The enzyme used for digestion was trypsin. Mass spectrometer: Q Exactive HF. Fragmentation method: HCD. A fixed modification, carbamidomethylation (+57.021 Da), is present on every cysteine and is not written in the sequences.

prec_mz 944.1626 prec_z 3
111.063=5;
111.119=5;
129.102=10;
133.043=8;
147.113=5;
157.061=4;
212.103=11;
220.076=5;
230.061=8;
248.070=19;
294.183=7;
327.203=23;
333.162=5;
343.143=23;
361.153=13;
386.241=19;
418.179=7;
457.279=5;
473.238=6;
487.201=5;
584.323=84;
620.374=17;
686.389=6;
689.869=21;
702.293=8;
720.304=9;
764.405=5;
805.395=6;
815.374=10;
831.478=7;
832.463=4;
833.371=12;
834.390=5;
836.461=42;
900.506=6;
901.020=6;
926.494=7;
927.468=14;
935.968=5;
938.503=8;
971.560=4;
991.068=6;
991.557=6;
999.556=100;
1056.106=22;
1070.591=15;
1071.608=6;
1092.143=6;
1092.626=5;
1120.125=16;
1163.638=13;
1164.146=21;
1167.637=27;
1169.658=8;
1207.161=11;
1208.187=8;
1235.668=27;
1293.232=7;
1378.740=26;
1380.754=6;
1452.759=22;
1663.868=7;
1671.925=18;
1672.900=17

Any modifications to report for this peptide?
No, nothing to report.

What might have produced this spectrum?
* CSIGSSGALPTKPPVPNPPSTVTQAPAAK (confidence 0.99)

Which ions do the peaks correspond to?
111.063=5 ?;
111.119=5 ?;
129.102=10 y1-H2O;
133.043=8 a1;
147.113=5 y1;
157.061=4 ?;
212.103=11 PN internal;
220.076=5 a2;
230.061=8 b2-H2O;
248.070=19 b2;
294.183=7 PPV internal;
327.203=23 PTK internal;
333.162=5 a3;
343.143=23 b3-H2O;
361.153=13 b3;
386.241=19 y4;
418.179=7 b4;
457.279=5 y5;
473.238=6 ?;
487.201=5 b5-H2O;
584.323=84 y12 2+;
620.374=17 PTKPPV internal;
686.389=6 y7;
689.869=21 y14 2+;
702.293=8 b8-H2O;
720.304=9 b8;
764.405=5 ?;
805.395=6 a9;
815.374=10 b9-H2O;
831.478=7 ?;
832.463=4 ?;
833.371=12 b9;
834.390=5 ?;
836.461=42 y17 2+;
900.506=6 y18 2+;
901.020=6 ?;
926.494=7 ?;
927.468=14 ?;
935.968=5 ?;
938.503=8 prec-NH3 3+;
971.560=4 ?;
991.068=6 ?;
991.557=6 ?;
999.556=100 y20 2+;
1056.106=22 y21 2+;
1070.591=15 y11;
1071.608=6 ?;
1092.143=6 ?;
1092.626=5 ?;
1120.125=16 y23 2+;
1163.638=13 y24 2+;
1164.146=21 y24 2+ iso1;
1167.637=27 y12;
1169.658=8 ?;
1207.161=11 y25 2+;
1208.187=8 ?;
1235.668=27 y26 2+;
1293.232=7 ?;
1378.740=26 y14;
1380.754=6 ?;
1452.759=22 b15;
1663.868=7 b17;
1671.925=18 y17;
1672.900=17 ?

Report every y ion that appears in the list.
y1, y4, y5, y7, y11, y12, y14, y17, y18, y20, y21, y23, y24, y25 and y26.

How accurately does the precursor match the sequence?
The error is -1.2 ppm relative to the theoretical m/z of 944.1638.